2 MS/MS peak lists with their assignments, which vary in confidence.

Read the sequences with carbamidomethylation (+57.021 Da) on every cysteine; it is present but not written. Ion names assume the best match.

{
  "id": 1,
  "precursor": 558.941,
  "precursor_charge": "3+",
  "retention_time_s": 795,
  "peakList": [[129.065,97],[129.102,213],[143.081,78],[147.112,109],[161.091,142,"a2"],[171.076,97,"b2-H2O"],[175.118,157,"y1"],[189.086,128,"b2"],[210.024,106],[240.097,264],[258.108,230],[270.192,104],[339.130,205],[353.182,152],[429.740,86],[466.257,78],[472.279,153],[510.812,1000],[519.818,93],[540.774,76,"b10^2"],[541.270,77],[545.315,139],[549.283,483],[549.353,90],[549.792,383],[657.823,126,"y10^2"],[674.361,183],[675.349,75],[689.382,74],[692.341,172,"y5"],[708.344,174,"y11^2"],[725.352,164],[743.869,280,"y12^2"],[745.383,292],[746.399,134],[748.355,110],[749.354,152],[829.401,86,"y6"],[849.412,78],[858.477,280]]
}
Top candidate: STATDLEKHPYEQR
Probability: 99%
Other possibilities: n/a
Modifications: none
Bonds covered: 7 of 13
Residues the ladder does not order: S1-T2, D5-K8, Y11-Q13

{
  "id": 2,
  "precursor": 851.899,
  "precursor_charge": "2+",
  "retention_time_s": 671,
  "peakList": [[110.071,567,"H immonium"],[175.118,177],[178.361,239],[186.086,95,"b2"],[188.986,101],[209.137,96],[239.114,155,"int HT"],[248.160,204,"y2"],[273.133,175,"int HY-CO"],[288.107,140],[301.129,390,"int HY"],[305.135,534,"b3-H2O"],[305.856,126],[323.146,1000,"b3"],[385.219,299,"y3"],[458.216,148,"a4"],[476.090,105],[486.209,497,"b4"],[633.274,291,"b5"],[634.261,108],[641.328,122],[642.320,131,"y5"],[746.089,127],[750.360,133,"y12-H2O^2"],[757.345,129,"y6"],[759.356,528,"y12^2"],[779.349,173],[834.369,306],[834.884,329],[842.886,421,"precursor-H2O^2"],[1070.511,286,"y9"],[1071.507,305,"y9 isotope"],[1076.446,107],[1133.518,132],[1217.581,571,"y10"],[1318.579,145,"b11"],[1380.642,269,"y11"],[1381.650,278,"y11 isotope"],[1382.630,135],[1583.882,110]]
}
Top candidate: GQHYFGQKDQQ[Deamidated]HTK
Probability: 50%
Other possibilities: GQHYFGQKDQ[Deamidated]QHTK (45%)

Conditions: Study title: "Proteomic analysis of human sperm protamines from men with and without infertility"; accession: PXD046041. Sample species: Homo sapiens. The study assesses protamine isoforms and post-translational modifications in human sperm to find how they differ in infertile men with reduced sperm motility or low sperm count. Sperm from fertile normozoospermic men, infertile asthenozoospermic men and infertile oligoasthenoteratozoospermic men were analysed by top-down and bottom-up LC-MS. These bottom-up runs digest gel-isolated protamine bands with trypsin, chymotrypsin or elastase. For digestion, trypsin was used. For these measurements the instrument was Orbitrap Fusion Lumos.